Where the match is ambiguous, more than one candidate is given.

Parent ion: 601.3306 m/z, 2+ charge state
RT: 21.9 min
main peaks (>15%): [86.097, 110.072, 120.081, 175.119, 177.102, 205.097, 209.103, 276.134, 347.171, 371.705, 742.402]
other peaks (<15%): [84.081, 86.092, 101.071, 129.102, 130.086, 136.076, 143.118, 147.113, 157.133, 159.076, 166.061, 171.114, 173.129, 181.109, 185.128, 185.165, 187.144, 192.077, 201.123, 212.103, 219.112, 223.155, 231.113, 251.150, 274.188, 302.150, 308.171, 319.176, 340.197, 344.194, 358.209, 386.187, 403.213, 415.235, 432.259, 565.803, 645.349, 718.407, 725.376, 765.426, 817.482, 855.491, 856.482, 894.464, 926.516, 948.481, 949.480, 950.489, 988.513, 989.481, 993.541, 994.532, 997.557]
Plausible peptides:
1. GFAAIPNKPMR (prob. 99%)
Molecular formula: C54H88N16O13S; Calculated monoisotopic mass: 1200.6437 Da; Share of listed intensity explained: 62%; Order not fixed by the main ion series: G1-F2, N7-K8, P9-M10
Assignments: imm K-17 84.081 | imm L/I 86.097 | imm F 120.081 | int(AI-28) 157.133 | y1 175.119 | a2 177.102 | int(AI) 185.128 | b2 205.097 | int(PN) 212.103 | int(FA) 219.112 | b3 276.134 | a4 319.176 | int(PNK) 340.197 | b4 347.171 | y6^2 371.705 | y3-17 386.187 | y3 403.213 | y5 645.349 | y6-17 725.376 | y6 742.402 | y7 855.491 | y8 926.516 | y9 997.557

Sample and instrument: enzyme=trypsin. Instrument for these spectra: Q Exactive.